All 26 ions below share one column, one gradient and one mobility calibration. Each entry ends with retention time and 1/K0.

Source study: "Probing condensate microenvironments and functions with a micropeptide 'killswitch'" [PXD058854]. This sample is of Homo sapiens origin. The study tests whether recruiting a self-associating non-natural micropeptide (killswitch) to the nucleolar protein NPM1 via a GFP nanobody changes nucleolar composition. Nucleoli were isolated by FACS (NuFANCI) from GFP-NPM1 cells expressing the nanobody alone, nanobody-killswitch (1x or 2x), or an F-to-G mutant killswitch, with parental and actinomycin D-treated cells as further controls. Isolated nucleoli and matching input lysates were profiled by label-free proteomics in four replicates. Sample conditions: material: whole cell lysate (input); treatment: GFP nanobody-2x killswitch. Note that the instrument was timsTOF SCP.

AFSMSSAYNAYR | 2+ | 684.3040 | 33.9 min | 0.945
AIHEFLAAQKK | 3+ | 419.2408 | 17.4 min | 0.739
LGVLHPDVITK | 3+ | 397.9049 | 29.6 min | 0.748
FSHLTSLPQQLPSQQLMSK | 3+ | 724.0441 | 38.9 min | 0.913
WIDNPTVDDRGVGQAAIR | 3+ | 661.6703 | 31.5 min | 0.948
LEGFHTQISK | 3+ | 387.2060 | 20.8 min | 0.720
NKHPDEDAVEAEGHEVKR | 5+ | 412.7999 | 12.2 min | 0.731
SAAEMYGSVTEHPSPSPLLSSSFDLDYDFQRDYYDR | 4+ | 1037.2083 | 51.1 min | 1.033
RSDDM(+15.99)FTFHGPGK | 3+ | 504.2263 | 26.7 min | 0.783
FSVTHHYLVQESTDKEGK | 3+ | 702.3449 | 24.7 min | 0.936
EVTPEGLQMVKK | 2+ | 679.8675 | 24.9 min | 0.989
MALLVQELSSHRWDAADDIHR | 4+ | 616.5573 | 42.8 min | 0.839
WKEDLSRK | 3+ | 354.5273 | 12.7 min | 0.667
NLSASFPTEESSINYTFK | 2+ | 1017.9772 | 42.2 min | 1.163
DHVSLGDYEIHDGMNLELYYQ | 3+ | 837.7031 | 47.1 min | 0.949
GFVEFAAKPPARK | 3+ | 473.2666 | 24.3 min | 0.765
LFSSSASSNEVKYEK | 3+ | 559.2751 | 19.8 min | 0.858
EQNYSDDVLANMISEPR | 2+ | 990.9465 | 44.4 min | 1.163
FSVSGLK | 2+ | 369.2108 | 25.8 min | 0.706
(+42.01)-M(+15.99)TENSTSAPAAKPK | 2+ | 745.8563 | 15.5 min | 1.041
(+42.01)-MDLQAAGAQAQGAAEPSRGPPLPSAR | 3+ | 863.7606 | 38.0 min | 1.128
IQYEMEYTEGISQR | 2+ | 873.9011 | 32.1 min | 1.077
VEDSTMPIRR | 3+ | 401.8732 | 15.8 min | 0.723
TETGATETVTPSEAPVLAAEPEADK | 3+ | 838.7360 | 34.5 min | 1.072
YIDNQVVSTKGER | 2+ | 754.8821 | 16.4 min | 1.025
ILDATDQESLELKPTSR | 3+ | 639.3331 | 30.6 min | 0.929